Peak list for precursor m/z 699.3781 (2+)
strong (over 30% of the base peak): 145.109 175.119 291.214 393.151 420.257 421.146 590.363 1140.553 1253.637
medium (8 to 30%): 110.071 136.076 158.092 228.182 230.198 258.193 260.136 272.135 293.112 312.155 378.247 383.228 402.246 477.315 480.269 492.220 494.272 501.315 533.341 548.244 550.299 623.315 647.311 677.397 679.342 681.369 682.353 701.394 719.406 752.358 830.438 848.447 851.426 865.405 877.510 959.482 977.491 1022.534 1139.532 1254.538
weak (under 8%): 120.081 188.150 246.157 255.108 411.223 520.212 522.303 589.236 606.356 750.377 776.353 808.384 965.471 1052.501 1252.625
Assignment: (itraq4)-IYEEEGLEK(itraq4) - 90%
Formula: C57[13C]6H100N12[15N]2O21; Monoisotopic mass: 1396.7329 Da; Precursor error: +6.2 ppm; Bonds covered: 8 of 8; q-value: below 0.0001; Taxon: Mus musculus; Order not shown by the fragments: none
Matched peaks: 136.076 [Imm-Y]; 145.109 [cleaved tag]; 230.198 [a1+]; 258.193 [b1+]; 291.214 [y1+]; 293.112 [internal YE]; 402.246 [y2-H2O+]; 420.257 [y2+]; 522.303 [a3+]; 533.341 [y3+]; 550.299 [b3+]; 590.363 [y4+]; 679.342 [b4+]; 701.394 [y5-H2O+]; 719.406 [y5+]; 808.384 [b5+]; 830.438 [y6-H2O+]; 848.447 [y6+]; 865.405 [b6+]; 959.482 [y7-H2O+]; 977.491 [y7+]; 1140.553 [y8+]

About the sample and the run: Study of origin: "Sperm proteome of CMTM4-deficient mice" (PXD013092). The sample originates from Mus musculus. Sample details: material: sperm; itraq mix: Cmtm4 knockout and wild type. Protease used: trypsin. Measurements were performed with Q Exactive as the instrument.